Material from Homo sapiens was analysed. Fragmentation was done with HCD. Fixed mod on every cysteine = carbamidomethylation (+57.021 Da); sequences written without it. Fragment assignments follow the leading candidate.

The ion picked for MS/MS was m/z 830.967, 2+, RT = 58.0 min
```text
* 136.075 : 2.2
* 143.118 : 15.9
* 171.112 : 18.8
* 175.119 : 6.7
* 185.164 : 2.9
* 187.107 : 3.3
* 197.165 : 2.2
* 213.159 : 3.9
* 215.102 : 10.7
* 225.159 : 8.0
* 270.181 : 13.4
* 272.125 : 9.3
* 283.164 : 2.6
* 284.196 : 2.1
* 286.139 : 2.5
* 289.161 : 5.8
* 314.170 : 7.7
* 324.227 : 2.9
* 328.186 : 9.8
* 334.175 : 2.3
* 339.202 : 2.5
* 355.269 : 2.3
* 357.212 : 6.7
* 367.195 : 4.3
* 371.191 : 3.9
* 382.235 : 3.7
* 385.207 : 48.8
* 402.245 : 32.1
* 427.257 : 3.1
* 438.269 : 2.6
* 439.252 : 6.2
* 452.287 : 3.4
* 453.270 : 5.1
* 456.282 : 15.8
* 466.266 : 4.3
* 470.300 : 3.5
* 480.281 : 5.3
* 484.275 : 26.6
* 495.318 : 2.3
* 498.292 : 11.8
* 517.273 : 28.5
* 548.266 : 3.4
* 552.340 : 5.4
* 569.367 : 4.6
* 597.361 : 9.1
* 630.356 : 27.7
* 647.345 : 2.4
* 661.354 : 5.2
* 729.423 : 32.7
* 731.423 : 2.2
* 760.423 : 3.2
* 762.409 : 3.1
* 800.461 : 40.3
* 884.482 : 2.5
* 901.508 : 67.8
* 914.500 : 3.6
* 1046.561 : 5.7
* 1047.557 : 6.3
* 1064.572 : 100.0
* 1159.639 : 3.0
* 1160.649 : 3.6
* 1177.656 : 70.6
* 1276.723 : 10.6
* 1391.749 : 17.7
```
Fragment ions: y1 +R at 175.119; y2 +N at 289.161; y3 +L at 402.245; y4 +D at 517.273; y5 +L at 630.356; y6 +V at 729.423; y7 +A at 800.461; y8 +T at 901.508; y9 +Y at 1064.572; y10 +L at 1177.656; y11 +V at 1276.723; y12 +D at 1391.749; b2 +GL at 171.112; b3 +V at 270.181; b4 +D at 385.207; b5 +V at 484.275; b6 +L at 597.361; b7 +Y at 760.423; y8-NH3 at 884.482; y9-H2O at 1046.561; y10-H2O at 1159.639; b4-H2O at 367.195; b5-H2O at 466.266; b9-H2O at 914.500; a2 at 143.118; a4 at 357.212; a5 at 456.282; a6 at 569.367; internal LV-CO at 185.164; internal VD-CO at 187.107; internal LV at 213.159; internal VD at 215.102; internal AVL at 284.196; internal VDV at 314.170; internal LVD at 328.186; internal LVDV at 427.257; imm. Y at 136.075; y9-H2O isotope at 1047.557; y10-H2O isotope at 1160.649
Top hit: GLVDVLYTAVLDLNR (0.99)
Modified residues: none; Monoisotopic mass: 1659.9196 Da; Backbone bonds with an ion: 13 of 14; Protein match: Granule associated Rac and RHOG effector protein 1 (GARRE1, O15063); Protein positions: 477-491; Precursor neutral mass: 1659.919 Da